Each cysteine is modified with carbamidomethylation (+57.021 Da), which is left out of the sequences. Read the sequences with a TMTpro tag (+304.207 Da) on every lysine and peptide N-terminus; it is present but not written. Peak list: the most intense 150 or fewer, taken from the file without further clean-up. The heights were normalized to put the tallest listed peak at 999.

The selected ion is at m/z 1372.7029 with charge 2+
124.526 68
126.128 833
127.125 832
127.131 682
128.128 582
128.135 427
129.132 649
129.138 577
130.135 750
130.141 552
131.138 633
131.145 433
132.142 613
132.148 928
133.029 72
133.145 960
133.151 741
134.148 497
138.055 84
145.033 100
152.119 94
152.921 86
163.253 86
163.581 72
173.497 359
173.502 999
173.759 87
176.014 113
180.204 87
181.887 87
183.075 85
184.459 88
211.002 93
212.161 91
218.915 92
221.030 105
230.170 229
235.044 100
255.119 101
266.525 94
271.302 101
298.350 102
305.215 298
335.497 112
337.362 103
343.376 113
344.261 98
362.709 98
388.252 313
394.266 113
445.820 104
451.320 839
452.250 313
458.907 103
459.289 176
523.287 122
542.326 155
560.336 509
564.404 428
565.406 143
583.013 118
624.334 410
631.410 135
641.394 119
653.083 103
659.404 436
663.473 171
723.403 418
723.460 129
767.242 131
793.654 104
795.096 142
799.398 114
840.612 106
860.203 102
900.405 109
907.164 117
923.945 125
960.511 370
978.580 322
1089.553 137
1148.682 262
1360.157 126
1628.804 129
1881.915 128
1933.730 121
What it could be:
1. M(+15.99)ATVWDEAEQDGIGEEVLK (firm, 99%)
Mods: oxidation on M1
Elemental formula: C107[13C]14H192N24[15N]4O41S
Precursor error: +1.5 ppm
Share of listed intensity explained: 69%
Bonds covered: 9 of 18
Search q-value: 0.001
Stretches of unproven order: W5-D11, G12-I13, G14-E16
Labelled peaks: 126.128 (tag reporter) | 127.125 (tag reporter) | 127.131 (tag reporter) | 128.128 (tag reporter) | 128.135 (tag reporter) | 129.132 (tag reporter) | 129.138 (tag reporter) | 130.135 (tag reporter) | 130.141 (tag reporter) | 131.138 (tag reporter) | 131.145 (tag reporter) | 132.142 (tag reporter) | 132.148 (tag reporter) | 133.145 (tag reporter) | 133.151 (tag reporter) | 134.148 (tag reporter) | 305.215 (intact tag) | 451.320 (y1) | 452.250 (b1) | 459.289 (b2-CH4SO) | 523.287 (b2) | 560.336 (b3-CH4SO) | 564.404 (y2) | 565.406 (y2 13C) | 624.334 (b3) | 659.404 (b4-CH4SO) | 663.473 (y3) | 723.403 (b4) | 960.511 (b6-CH4SO) | 978.580 (y6) | 1089.553 (b7-CH4SO) | 1148.682 (y8)

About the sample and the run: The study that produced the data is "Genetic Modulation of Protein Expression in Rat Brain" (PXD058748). organism=Rattus norvegicus. Sample details: material: whole brain. Proteolytic enzyme: trypsin. Instrument: Orbitrap Fusion, HCD.